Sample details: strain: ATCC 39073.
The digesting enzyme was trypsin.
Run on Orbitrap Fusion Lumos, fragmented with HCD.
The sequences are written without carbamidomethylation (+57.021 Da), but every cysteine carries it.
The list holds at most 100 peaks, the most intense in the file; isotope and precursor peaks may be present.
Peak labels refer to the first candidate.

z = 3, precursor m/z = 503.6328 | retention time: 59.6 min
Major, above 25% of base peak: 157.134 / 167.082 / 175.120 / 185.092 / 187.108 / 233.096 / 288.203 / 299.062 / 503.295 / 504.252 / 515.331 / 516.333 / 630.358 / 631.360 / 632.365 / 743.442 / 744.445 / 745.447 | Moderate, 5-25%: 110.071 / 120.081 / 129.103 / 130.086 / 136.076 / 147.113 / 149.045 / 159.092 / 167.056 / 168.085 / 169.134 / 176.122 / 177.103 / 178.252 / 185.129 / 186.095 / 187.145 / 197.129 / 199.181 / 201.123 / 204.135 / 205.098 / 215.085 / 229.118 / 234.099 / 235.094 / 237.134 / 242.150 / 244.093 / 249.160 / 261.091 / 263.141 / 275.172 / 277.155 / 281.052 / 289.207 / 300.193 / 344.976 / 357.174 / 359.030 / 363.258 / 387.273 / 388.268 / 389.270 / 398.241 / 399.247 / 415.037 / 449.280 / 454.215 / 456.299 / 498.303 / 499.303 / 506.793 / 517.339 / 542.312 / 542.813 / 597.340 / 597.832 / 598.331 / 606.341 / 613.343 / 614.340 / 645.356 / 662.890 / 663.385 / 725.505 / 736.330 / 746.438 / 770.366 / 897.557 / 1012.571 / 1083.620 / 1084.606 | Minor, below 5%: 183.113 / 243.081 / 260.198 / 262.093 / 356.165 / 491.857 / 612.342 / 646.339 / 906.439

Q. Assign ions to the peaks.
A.
- a2, 157.134
- y11-NH3++, 597.832
- y10++, 542.312
- b2, 185.129
- y1, 147.113
- y1-H2O, 129.103
- y9++, 506.793
- y11-H2O++, 597.340
- y10, 1083.620
- y1-NH3, 130.086
- y11++, 606.341
- y6++, 363.258
- y9, 1012.571
- y6, 725.505
- y8++, 449.280
- y12++, 662.890
- y10++ M+1, 542.813
- y11-NH3++ M+1, 598.331
- y8, 897.557
- b6, 612.342
- y2, 260.198

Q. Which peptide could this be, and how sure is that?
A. ALLQADGDLRPVLK (high)
Looks chimeric with: EMLDQVLR, 2+, precursor 502.27. Ions: y1 175.120, b2 261.091, y2 288.203, y3 387.273, y4 515.331, y5 630.358, y6 743.442